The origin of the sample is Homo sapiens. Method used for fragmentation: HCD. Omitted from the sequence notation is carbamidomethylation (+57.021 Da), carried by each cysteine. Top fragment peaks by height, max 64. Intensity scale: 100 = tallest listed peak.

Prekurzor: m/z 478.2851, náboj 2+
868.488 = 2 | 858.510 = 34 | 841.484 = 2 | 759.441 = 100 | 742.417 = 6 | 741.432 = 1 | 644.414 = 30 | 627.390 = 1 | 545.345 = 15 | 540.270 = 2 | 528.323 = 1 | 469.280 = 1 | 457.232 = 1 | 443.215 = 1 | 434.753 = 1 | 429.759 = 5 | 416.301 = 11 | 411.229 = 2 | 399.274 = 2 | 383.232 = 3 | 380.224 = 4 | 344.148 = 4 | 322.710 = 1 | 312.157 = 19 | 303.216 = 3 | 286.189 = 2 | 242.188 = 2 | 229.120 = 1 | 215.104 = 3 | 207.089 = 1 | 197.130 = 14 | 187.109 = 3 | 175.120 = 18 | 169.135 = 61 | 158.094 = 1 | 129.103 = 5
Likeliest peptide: PVDVELKR
Probability correct: 0.99
Mods: none
Molecular formula: C42H74N12O13
Calculated monoisotopic mass: 954.5498 Da
Error: +6.1 ppm
Protein match: Carbonic anhydrase-related protein 11 (CA11, O75493)
Protein positions: 70-77
Observed mass: 954.556 Da
Residues the ladder does not order: none
Peak annotations: {"175.12": "y1 +R", "303.22": "y2 +K", "416.30": "y3 +L", "545.35": "y4 +E", "644.41": "y5 +V", "322.71": "y5^2+", "759.44": "y6 +D", "380.22": "y6^2+", "858.51": "y7 +V", "429.76": "y7^2+", "197.13": "b2 +PV", "312.16": "b3 +D", "411.23": "b4 +V", "540.27": "b5 +E", "158.09": "y1-NH3", "286.19": "y2-NH3", "399.27": "y3-NH3", "627.39": "y5-NH3", "741.43": "y6-H2O", "742.42": "y6-NH3", "841.48": "y7-NH3", "169.14": "a2", "383.23": "a4", "469.28": "precursor-H2O^2+", "187.11": "int(VD-CO)", "215.10": "int(VD)", "229.12": "int(VE)", "242.19": "int(LK)", "344.15": "int(DVE)", "443.22": "int(VDVE)", "457.23": "int(DVEL)"}